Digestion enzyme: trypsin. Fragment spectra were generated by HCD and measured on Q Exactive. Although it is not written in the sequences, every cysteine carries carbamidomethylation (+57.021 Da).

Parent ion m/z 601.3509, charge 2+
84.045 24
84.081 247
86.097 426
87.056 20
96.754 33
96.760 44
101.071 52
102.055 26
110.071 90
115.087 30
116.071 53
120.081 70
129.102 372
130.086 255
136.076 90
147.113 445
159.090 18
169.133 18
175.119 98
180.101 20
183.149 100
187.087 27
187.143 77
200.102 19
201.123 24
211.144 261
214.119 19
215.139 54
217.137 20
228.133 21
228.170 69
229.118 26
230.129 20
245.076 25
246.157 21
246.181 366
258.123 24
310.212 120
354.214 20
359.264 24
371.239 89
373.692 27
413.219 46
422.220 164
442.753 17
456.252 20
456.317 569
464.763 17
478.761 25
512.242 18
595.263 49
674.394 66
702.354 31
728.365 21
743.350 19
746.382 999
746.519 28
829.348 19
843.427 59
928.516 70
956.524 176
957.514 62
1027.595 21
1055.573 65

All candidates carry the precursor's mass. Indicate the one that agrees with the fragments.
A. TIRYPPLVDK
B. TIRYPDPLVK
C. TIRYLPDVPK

Selected: B, TIRYPDPLVK.

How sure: 0.99
Ions assigned: 84.081 is imm K-NH3, 86.097 is imm L/I, 129.102 is y1-H2O, 130.086 is y1-NH3, 136.076 is imm Y, 147.113 is y1, 183.149 is internal PL-CO, 187.143 is a2, 211.144 is internal PL, 215.139 is b2, 228.170 is y2-H2O, 246.181 is y2, 310.212 is internal PLV, 354.214 is b3-NH3, 359.264 is y3, 371.239 is b3, 373.692 is b6^2+, 413.219 is b7-H2O^2+, 422.220 is b7^2+, 456.317 is y4, 478.761 is b8^2+, 728.365 is b6-H2O, 746.382 is b6, 843.427 is b7, 956.524 is b8, 1027.595 is a9, 1055.573 is b9